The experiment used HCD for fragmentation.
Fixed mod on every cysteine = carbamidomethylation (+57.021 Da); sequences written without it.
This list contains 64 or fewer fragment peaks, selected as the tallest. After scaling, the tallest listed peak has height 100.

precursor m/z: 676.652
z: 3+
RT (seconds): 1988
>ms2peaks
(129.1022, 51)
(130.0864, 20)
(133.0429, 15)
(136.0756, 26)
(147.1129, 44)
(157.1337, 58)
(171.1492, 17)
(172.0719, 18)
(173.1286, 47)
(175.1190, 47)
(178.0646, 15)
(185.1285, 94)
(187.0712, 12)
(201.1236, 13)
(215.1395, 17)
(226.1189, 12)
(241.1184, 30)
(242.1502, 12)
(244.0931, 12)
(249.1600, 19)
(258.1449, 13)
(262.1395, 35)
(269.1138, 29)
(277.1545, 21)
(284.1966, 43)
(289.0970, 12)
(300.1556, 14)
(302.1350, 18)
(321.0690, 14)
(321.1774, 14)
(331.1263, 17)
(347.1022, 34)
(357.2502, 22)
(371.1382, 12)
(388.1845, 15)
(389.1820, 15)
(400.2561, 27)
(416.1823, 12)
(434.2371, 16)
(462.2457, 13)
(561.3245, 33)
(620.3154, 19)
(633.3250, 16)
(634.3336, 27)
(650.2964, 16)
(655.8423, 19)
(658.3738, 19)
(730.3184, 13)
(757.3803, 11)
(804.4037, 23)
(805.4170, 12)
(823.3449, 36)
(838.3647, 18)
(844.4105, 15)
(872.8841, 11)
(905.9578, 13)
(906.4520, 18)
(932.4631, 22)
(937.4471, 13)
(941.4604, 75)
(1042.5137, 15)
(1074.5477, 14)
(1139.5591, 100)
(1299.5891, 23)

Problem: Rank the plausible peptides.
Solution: ALVVGECCPTPSHWSATR
Confidence: 99%

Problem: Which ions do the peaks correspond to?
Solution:
1139.56  y10
185.13  b2
941.46  y8
157.13  a2
175.12  y1
284.20  b3
823.34  y14^2
347.10  internal GEC
1299.59  y11
620.32  y5
650.30  y11^2
434.24  y4
1042.51  y9
844.41  y7
133.04  immonium C(cam)
730.32  y12^2
757.38  y6
872.88  y15^2

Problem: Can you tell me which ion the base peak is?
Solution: m/z 1139.5591 = y10; the last 10 residues (PTPSHWSATR), charge 1+.

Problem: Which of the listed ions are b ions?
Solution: b2 and b3.

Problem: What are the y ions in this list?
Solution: y1, y4, y5, y6, y7, y8, y9, y10, y11, y12, y14 and y15.